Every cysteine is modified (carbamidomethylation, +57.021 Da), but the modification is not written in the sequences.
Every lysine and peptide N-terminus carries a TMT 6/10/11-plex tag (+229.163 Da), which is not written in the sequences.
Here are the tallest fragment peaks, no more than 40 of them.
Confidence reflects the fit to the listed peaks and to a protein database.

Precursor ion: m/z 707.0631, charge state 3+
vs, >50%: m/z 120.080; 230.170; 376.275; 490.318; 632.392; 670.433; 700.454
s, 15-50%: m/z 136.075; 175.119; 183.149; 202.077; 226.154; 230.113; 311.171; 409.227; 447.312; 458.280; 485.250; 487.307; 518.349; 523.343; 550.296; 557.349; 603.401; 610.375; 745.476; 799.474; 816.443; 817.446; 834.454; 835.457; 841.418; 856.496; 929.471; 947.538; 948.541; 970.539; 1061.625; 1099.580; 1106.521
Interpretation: IDVLEGNEQFINAAK
How sure: confident
PTMs: only the fixed ones
Precursor mass error: -2.4 ppm
Bonds covered: 12 of 14
Source protein: Trypsin (P00761)
Peptide ends: one end was not made by the enzyme
Order not shown by the fragments: I1-D2, Q9-F10
Marked peaks: 376.28: y1 | 447.31: y2 | 518.35: y3 | 632.39: y4 | 745.48: y5 | 458.28: b2 | 557.35: b3 | 670.43: b4 | 799.47: b5 | 856.50: b6 | 970.54: b7 | 1099.58: b8 | 120.08: immonium F | 230.17: intact tag

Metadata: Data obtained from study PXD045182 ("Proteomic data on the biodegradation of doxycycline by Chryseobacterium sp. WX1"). The specimen is from Chryseobacterium sp. P567. Conditions of this sample: strain: WX1; material: cells; time: 24 h; medium: doxycycline degradation medium. Digestion of the proteins employed trypsin. Fragmentation was carried out by HCD, with Orbitrap Exploris 480 as the instrument.